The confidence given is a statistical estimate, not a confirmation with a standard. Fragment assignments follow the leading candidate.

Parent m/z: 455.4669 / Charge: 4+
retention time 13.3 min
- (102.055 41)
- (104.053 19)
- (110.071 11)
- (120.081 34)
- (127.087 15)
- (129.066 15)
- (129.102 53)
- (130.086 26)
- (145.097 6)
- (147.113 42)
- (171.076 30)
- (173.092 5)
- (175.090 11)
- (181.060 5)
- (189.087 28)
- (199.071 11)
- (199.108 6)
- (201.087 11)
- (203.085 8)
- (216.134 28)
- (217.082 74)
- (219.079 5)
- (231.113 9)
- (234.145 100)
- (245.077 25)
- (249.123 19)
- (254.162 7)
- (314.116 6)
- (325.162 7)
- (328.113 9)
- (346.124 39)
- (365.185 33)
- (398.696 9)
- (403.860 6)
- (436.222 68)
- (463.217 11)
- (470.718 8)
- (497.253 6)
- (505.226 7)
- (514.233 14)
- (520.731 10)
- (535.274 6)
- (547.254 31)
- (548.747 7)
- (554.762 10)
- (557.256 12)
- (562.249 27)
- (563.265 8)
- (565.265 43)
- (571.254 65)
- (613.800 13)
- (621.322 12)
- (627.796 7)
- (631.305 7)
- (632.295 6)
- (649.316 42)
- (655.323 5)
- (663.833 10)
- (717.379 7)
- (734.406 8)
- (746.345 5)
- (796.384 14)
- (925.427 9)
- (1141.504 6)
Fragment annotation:
102.06,immonium E
104.05,immonium M
110.07,immonium H
120.08,immonium F
129.10,y(1)-H2O
130.09,y(1)-NH3
147.11,y(1)
173.09,internal EA-CO
175.09,internal AM-CO
189.09,a(2)
199.07,b(2)-H2O
201.09,internal EA
203.09,internal AM
216.13,y(2)-H2O
217.08,b(2)
219.08,internal MS
234.15,y(2)
245.08,internal DE
254.16,internal PR
328.11,b(3)-H2O
346.12,b(3)
365.19,y(3)
436.22,y(4)
470.72,b(8)++
505.23,b(9)-H2O++
514.23,b(9)++
535.27,internal PRHGS
547.25,y(5)-H2O
562.25,b(10)-H2O++
565.27,y(5)
571.25,b(10)++
627.80,b(11)++
649.32,internal PRHGSN
655.32,y(12)-NH3++
663.83,y(12)++
746.35,b(6)
1141.50,b(10)
Match: TDEFPRHGSNIEAMSK, almost certain, 99%
Modifications: none
Molecular formula: C76H119N23O27S
Precursor error: +1.0 ppm
Intensity explained: 78%
Bond coverage: 12 of 15
Source protein: Acetyl-CoA acetyltransferase, cytosolic (ACAT2, Q9BWD1)
Location: 218-233
Protein's organism: Homo sapiens
Order taken from the database: T1-D2, P5-R6, H7-G8

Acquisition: The sample comes from Homo sapiens. Enzyme used for proteolysis: trypsin. The peptide ions were fragmented by HCD.